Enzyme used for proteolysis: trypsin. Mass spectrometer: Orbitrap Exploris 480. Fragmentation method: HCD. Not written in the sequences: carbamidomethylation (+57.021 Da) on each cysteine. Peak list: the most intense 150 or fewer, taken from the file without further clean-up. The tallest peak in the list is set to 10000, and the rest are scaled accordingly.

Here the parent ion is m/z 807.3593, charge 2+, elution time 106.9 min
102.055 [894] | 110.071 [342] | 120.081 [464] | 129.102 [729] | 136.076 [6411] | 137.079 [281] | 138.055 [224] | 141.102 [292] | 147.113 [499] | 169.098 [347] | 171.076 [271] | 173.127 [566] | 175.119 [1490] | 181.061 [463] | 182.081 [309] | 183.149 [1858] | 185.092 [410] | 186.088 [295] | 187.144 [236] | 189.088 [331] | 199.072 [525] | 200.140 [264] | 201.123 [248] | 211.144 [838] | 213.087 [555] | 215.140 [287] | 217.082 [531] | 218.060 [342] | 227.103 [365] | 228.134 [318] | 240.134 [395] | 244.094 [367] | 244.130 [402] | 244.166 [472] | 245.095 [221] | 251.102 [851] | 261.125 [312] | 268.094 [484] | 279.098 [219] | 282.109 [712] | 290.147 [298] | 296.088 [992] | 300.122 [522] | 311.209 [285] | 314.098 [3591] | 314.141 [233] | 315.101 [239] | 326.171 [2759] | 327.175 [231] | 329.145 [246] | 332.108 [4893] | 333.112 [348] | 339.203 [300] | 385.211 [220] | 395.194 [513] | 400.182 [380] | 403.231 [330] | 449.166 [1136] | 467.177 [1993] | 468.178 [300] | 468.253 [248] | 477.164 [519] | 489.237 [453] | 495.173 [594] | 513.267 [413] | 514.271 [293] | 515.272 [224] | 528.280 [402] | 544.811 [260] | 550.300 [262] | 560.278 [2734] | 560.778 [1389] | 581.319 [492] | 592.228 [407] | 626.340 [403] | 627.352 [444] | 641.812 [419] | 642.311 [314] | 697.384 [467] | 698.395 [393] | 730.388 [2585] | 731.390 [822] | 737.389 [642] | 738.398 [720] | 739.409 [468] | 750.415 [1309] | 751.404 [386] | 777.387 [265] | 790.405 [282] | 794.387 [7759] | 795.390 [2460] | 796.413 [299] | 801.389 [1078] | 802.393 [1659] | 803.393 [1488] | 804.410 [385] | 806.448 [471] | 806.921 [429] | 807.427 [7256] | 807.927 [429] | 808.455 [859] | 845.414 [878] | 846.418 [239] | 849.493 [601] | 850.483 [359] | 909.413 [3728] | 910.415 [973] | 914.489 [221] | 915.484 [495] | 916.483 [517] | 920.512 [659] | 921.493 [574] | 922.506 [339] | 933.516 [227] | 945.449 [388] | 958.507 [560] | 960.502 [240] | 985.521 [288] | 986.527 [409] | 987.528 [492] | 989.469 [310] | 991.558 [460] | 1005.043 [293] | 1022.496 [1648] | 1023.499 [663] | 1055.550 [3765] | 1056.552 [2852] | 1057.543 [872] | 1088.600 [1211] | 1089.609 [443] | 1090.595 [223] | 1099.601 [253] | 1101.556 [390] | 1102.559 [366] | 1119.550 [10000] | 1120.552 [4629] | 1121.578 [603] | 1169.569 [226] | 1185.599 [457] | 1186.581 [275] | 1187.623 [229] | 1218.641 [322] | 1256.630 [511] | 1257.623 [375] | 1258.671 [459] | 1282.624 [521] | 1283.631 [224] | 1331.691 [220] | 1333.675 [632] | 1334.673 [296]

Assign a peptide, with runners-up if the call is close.
* ESDYPIDPM(ox)FLDR 99%

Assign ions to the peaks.
102.06: a1+, 120.08: F immonium, 136.08: Y immonium, 137.08: Y immonium M+1, 175.12: y1+, 183.15: internal-PI-CO, 189.09: a2+, 199.07: b2-H2O+, 211.14: internal-PI, 217.08: b2+, 245.10: internal-PM(ox), 251.10: internal-DY-CO, 261.13: internal-YP, 279.10: internal-DY, 290.15: y2+, 314.10: b3-H2O+, 315.10: b3-H2O+ M+1, 326.17: internal-PID, 327.18: internal-PID M+1, 332.11: b3+, 333.11: b3+ M+1, 403.23: y3+, 467.18: a4+, 468.18: a4+ M+1, 477.16: b4-H2O+, 489.24: internal-DYPI, 495.17: b4+, 528.28: y9-CH4SO++, 550.30: y4+, 560.28: y9++, 560.78: y9++ M+1, 592.23: b5+, 641.81: y10++, 642.31: y10++ M+1, 730.39: y6-CH4SO+, 731.39: y6-CH4SO+ M+1, 794.39: y6+, 795.39: y6+ M+1, 845.41: y7-CH4SO+, 846.42: y7-CH4SO+ M+1, 909.41: y7+, 910.42: y7+ M+1, 1022.50: y8+, 1023.50: y8+ M+1, 1055.55: y9-CH4SO+, 1056.55: y9-CH4SO+ M+1, 1119.55: y9+, 1120.55: y9+ M+1, 1282.62: y10+, 1283.63: y10+ M+1
Another precursor seems to contribute: DPSINVIHTINEPAAVGAYQALK/3 at m/z 807.76, with 147.11: y1+, 213.09: b2+, 750.42: y7+, 991.56: y10+, 1090.60: b10+, 1331.69: y13+, 1333.68: b12+